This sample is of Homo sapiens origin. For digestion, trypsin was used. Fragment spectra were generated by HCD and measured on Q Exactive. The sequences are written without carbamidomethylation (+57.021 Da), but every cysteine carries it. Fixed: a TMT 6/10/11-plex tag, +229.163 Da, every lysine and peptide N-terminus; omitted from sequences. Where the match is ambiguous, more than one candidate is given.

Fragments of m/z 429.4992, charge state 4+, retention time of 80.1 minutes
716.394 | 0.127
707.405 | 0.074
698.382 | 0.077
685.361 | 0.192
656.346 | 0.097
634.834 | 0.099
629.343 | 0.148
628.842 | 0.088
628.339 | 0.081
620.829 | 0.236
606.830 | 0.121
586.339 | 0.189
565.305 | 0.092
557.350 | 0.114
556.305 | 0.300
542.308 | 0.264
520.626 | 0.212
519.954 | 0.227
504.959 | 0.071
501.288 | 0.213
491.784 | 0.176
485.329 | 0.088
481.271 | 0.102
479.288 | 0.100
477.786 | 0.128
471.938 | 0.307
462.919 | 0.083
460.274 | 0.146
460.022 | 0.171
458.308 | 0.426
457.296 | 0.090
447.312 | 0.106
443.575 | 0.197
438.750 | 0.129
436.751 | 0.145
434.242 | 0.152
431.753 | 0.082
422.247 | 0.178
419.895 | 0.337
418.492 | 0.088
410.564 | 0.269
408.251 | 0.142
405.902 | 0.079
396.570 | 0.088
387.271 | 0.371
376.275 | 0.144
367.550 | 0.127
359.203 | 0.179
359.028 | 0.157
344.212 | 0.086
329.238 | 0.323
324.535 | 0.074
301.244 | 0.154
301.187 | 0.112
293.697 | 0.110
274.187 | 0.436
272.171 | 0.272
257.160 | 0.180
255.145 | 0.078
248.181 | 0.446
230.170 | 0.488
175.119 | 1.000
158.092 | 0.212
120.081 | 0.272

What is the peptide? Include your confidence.
1. VTRQEREEALVR - 0.99

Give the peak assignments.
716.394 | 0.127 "y6"
707.405 | 0.074 "unknown"
698.382 | 0.077 "y6-H2O"
685.361 | 0.192 "y11-NH3 2+"
656.346 | 0.097 "b9-NH3 2+"
634.834 | 0.099 "y10-NH3 2+"
629.343 | 0.148 "b8 2+"
628.842 | 0.088 "unknown"
628.339 | 0.081 "unknown"
620.829 | 0.236 "b8-NH3 2+"
606.830 | 0.121 "unknown"
586.339 | 0.189 "unknown"
565.305 | 0.092 "y9 2+"
557.350 | 0.114 "unknown"
556.305 | 0.300 "b7-NH3 2+"
542.308 | 0.264 "unknown"
520.626 | 0.212 "unknown"
519.954 | 0.227 "unknown"
504.959 | 0.071 "unknown"
501.288 | 0.213 "unknown"
491.784 | 0.176 "b6-NH3 2+"
485.329 | 0.088 "unknown"
481.271 | 0.102 "b10 3+"
479.288 | 0.100 "unknown"
477.786 | 0.128 "unknown"
471.938 | 0.307 "unknown"
462.919 | 0.083 "y11 3+"
460.274 | 0.146 "unknown"
460.022 | 0.171 "unknown"
458.308 | 0.426 "y4"
457.296 | 0.090 "unknown"
447.312 | 0.106 "unknown"
443.575 | 0.197 "b9 3+"
438.750 | 0.129 "unknown"
436.751 | 0.145 "y7 2+"
434.242 | 0.152 "unknown"
431.753 | 0.082 "unknown"
422.247 | 0.178 "b5 2+"
419.895 | 0.337 "b8 3+"
418.492 | 0.088 "unknown"
410.564 | 0.269 "unknown"
408.251 | 0.142 "unknown"
405.902 | 0.079 "unknown"
396.570 | 0.088 "unknown"
387.271 | 0.371 "y3"
376.275 | 0.144 "unknown"
367.550 | 0.127 "unknown"
359.203 | 0.179 "unknown"
359.028 | 0.157 "unknown"
344.212 | 0.086 "unknown"
329.238 | 0.323 "b1"
324.535 | 0.074 "unknown"
301.244 | 0.154 "a1"
301.187 | 0.112 "unknown"
293.697 | 0.110 "b3 2+"
274.187 | 0.436 "y2"
272.171 | 0.272 "unknown"
257.160 | 0.180 "y2-NH3"
255.145 | 0.078 "unknown"
248.181 | 0.446 "unknown"
230.170 | 0.488 "intact tag"
175.119 | 1.000 "y1"
158.092 | 0.212 "y1-NH3"
120.081 | 0.272 "unknown"

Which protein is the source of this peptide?
Leucine-rich melanocyte differentiation-associated protein (LRMDA, Q9H2I8), residues 123 to 134.

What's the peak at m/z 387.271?
The peak at m/z 387.271 comes from y3, that is, the last 3 residues (LVR), charge 1+.

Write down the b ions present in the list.
b1, b3, b5, b8, b9 and b10.